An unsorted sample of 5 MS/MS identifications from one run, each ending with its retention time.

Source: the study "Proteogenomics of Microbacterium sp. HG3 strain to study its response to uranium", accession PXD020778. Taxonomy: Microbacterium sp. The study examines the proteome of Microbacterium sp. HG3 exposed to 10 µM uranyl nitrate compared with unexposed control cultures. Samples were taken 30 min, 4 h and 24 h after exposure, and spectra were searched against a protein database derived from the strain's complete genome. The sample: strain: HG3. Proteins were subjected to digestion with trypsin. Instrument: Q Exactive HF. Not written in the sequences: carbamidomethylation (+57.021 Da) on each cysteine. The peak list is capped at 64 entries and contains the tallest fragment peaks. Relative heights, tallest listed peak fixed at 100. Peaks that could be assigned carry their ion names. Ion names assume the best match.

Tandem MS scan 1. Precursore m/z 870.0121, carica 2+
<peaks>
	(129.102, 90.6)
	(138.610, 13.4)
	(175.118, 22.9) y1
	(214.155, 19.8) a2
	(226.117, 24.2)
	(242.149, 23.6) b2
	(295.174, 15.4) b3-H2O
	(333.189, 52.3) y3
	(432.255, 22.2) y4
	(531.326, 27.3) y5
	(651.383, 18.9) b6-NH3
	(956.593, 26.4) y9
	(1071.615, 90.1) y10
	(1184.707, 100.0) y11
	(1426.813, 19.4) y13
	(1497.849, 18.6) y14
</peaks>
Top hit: QLANKLDAQLIVVGTR - 99%
Recorded at 57.8 min

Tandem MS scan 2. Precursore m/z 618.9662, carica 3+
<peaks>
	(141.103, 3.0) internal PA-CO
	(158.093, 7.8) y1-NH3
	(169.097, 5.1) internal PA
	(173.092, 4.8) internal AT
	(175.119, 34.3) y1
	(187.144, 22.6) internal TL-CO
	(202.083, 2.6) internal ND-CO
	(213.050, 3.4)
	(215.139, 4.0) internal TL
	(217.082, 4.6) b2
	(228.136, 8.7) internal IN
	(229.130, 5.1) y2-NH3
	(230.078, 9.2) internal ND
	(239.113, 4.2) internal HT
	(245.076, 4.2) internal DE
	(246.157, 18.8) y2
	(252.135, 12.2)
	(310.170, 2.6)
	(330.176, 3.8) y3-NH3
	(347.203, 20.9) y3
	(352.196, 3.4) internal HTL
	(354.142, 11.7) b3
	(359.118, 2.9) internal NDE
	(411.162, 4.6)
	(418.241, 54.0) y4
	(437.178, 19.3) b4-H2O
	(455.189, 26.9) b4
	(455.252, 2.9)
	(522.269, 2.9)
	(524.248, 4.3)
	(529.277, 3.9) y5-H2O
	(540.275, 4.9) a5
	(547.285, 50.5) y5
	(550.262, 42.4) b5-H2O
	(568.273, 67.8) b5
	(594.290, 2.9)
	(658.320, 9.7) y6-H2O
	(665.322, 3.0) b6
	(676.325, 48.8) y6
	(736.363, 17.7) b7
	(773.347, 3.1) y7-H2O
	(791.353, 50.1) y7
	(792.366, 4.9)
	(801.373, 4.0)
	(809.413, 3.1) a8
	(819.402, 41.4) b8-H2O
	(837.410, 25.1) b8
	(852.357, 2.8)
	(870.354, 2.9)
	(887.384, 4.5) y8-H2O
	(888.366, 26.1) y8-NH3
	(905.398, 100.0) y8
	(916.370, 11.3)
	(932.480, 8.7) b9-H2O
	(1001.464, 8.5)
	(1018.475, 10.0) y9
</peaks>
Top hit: TDHTLPATINDEEATAR - 99%
Recorded at 31.2 min

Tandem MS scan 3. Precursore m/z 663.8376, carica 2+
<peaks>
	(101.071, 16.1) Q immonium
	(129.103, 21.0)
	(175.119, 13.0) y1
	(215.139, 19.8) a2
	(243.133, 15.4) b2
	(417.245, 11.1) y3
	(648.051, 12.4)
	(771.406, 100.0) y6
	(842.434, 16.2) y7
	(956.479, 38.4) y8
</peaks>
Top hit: LEQNAPQELER - 99%
Recorded at 21.7 min

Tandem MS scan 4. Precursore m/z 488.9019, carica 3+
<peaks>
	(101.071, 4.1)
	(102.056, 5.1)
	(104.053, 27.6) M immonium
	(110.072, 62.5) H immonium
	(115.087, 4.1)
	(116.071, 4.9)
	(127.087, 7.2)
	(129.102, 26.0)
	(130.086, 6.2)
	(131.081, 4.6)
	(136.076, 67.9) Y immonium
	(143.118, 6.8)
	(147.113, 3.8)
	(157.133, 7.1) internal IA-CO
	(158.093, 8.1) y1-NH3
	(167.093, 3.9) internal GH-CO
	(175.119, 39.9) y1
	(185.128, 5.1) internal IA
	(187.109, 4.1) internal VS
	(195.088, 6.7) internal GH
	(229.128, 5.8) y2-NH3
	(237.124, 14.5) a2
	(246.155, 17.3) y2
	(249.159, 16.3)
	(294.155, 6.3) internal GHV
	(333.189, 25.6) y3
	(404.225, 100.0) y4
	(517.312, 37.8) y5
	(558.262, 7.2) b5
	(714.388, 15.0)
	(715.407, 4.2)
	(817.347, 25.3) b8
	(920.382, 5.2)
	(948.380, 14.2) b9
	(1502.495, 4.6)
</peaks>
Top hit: TYGHVSDGMIASAR - 99%
Recorded at 23.3 min

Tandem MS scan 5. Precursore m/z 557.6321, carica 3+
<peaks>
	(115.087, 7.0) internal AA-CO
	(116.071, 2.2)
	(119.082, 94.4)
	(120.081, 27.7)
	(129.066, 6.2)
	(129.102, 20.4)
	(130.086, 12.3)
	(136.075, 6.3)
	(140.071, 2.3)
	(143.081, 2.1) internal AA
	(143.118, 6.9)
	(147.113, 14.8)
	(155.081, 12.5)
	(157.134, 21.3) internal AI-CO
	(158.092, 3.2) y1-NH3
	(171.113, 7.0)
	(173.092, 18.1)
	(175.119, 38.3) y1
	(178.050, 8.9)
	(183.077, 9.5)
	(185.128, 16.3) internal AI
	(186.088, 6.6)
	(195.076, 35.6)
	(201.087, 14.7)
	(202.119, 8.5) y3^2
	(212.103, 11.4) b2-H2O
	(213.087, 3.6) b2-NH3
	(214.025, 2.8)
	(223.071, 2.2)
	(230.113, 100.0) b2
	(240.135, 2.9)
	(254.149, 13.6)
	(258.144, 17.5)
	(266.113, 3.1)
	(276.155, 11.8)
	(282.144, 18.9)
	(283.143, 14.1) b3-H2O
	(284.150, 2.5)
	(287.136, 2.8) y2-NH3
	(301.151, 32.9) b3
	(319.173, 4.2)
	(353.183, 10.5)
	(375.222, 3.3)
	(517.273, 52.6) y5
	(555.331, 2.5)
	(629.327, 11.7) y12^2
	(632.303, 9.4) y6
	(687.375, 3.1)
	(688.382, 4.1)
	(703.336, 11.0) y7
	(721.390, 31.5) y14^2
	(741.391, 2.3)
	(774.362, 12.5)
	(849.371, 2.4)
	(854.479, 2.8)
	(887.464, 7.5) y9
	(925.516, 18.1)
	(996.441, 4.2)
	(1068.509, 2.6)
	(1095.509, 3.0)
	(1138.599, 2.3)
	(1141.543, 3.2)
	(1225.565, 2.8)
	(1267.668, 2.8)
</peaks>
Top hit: TQAIVDRLAADGGVER - 99%
Recorded at 41.4 min